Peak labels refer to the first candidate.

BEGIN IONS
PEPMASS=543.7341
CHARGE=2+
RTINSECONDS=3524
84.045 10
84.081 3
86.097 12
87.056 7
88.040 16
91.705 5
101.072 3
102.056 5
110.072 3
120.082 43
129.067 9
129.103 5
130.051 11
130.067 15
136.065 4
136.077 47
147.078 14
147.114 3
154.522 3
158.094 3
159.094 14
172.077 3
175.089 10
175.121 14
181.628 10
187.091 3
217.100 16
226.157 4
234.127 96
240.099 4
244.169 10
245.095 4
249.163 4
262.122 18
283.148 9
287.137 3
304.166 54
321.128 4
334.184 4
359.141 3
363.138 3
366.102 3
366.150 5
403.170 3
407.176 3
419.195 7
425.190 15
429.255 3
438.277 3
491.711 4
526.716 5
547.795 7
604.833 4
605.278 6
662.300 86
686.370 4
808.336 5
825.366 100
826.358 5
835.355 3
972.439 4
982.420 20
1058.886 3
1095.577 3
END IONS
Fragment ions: y1 at 175.121, y2 at 304.166, y3 at 419.195, y4 at 605.278, y5 at 662.300, y6 at 825.366, y7 at 972.439, b2 at 262.122, b3 at 425.190, y1-17 at 158.094, y2-17 at 287.137, y6-17 at 808.336, b2-17 at 245.095, b3-18 at 407.176, a1 at 87.056, a2 at 234.127, int(GWD) at 359.141, imm E-18 at 84.045, imm D at 88.040, imm E at 102.056, imm F at 120.082, imm Y at 136.077, imm W at 159.094
Rank 1: NFYGWDER [confident]
Mods: none
Molecular formula: C50H63N13O15
Calculated mass: 1085.4567 Da
Bond coverage: 7 of 7
From protein: Acetyl-coenzyme A carboxylase carboxyl transferase subunit beta, chloroplastic (accD, P56765)
Position in protein: 48-55
Precursor neutral mass: 1085.454 Da

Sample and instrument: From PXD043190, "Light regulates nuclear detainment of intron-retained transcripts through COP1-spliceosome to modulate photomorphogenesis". The origin of the sample is Arabidopsis thaliana. Recorded for this sample: genotype: DCS2 overexpression (YFP tag); treatment: immunoprecipitation bait DCS2 (YFP tag). Proteolysis was carried out with trypsin. The peptide ions were fragmented by HCD; the mass spectrometer was Orbitrap Fusion.